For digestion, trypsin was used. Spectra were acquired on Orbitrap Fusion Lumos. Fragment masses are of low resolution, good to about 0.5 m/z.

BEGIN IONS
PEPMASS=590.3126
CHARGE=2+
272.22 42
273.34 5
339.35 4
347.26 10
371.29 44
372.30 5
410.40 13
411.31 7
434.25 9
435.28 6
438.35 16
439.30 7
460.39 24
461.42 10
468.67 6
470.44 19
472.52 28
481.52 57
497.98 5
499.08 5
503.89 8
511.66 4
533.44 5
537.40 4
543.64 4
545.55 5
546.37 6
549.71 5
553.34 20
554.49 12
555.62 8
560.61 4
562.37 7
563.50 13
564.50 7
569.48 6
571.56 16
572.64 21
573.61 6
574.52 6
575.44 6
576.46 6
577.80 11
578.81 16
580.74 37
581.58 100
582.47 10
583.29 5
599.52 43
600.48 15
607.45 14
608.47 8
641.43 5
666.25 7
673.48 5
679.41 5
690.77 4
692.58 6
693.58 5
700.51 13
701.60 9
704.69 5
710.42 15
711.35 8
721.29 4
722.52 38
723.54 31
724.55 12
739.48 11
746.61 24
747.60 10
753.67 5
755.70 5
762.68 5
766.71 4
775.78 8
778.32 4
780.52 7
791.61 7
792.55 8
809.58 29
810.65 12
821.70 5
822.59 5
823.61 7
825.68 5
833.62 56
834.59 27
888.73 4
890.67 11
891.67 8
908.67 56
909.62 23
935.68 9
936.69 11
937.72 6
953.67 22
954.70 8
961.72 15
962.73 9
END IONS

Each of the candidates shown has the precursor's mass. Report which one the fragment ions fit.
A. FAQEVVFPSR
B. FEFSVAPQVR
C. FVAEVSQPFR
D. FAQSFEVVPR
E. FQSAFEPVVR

D = FAQSFEVVPR.

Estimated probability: 0.99
Peaks accounted for: 272.22: y2, 347.26: b3, 371.29: y3, 372.30: y3 isotope, 434.25: b4, 470.44: y4, 481.52: y8++, 563.50: b5-H2O, 581.58: precursor-H2O++, 599.52: y5, 600.48: y5 isotope, 710.42: b6, 711.35: b6 isotope, 746.61: y6, 747.60: y6 isotope, 791.61: b7-H2O, 792.55: b7-NH3, 809.58: b7, 810.65: b7 isotope, 833.62: y7, 834.59: y7 isotope, 890.67: b8-H2O, 891.67: b8-H2O isotope, 908.67: b8, 909.62: b8 isotope, 961.72: y8, 962.73: y8 isotope